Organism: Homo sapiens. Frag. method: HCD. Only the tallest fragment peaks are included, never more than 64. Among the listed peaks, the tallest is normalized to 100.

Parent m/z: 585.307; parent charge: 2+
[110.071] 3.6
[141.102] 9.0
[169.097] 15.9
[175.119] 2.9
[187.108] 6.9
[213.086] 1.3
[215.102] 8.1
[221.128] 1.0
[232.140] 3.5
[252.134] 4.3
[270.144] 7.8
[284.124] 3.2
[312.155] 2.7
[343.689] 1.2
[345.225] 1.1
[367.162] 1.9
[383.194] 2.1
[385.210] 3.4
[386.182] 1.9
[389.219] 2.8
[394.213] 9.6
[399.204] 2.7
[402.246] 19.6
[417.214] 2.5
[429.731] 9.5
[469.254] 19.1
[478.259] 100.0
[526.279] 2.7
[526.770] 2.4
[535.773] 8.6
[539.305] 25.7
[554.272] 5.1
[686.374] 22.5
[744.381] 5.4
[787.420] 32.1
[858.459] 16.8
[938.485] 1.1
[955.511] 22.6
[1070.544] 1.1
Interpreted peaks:
175.119 → y1
232.140 → y2
345.225 → y3
402.246 → y4
539.305 → y5
686.374 → y6
343.689 → y6^2
787.420 → y7
394.213 → y7^2
858.459 → y8
429.731 → y8^2
955.511 → y9
478.259 → y9^2
1070.544 → y10
535.773 → y10^2
215.102 → b2
312.155 → b3
383.194 → b4
385.210 → y7-H2O^2
469.254 → y9-H2O^2
526.770 → y10-H2O^2
187.108 → a2
141.102 → internal PA-CO
169.097 → internal PA
213.086 → internal DP
252.134 → internal PAT-H2O
270.144 → internal PAT
284.124 → internal DPA
386.182 → internal TFH
417.214 → internal PATF
554.272 → internal PATFH
110.071 → imm. H
Ranked matches: {"VDPATFHGLGR": 0.99}
Modifications: none
Molecular formula: C52H80N16O15
Calculated mass: 1168.5989 Da
Bond coverage: 10 of 10
From protein: Reticulon-4 receptor (RTN4R, Q9BZR6)
Protein positions: 121-131
Species: Homo sapiens
Observed mass: 1168.599 Da
Order not shown by the fragments: none